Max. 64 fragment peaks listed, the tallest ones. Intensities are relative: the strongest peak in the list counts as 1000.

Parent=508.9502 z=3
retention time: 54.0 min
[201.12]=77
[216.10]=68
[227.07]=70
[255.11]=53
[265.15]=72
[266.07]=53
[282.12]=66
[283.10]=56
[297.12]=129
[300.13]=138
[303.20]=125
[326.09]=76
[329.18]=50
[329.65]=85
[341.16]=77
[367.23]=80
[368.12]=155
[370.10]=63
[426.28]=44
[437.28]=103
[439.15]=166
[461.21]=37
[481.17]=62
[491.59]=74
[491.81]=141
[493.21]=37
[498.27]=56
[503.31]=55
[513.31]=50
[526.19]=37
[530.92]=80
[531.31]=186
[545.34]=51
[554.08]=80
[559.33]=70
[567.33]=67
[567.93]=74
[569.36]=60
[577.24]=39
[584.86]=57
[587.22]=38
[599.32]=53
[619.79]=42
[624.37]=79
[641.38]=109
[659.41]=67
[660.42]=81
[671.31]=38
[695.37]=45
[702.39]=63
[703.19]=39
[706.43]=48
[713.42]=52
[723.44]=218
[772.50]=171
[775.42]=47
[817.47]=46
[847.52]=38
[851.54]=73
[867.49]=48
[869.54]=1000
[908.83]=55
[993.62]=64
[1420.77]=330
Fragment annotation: 303.20 (y3 +GVK), 531.31 (y5 +LD), 659.41 (y6 +K), 772.50 (y7 +L), 869.54 (y8 +P), 491.81 (y9^2+ +L), 641.38 (y12^2+ +NNA), 513.31 (y5-H2O), 851.54 (y8-H2O), 216.10 (a2), 300.13 (internal NNA), 624.37 (internal PLKLDG)
First choice: NENNALPLKLDGVK, probability 0.99
PTMs: none; Elemental formula: C66H113N19O22; Calculated mass: 1523.8308 Da; Error: -1.3 ppm; Bonds covered: 7 of 13; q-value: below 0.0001; Protein's organism: Flavobacterium johnsoniae; Residues whose order the peaks leave open: N1-E2, N3-A5, L10-D11, G12-K14

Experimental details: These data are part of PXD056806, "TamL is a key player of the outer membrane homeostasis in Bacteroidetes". organism=Flavobacterium johnsoniae. The study asks what the TamA-like lipoprotein TamL does in the Bacteroidota Flavobacterium johnsoniae, using an IPTG-controlled TamL depletion strain. Cells were grown with IPTG (TamL expressed) or without it (TamL depleted), and outer membrane fractions and outer membrane vesicles were compared by label-free proteomics, with lipidomics and pull-downs as further analyses. Experimental condition: medium: CYE medium. The peptides come from proteins digested with trypsin. Run on timsTOF Pro.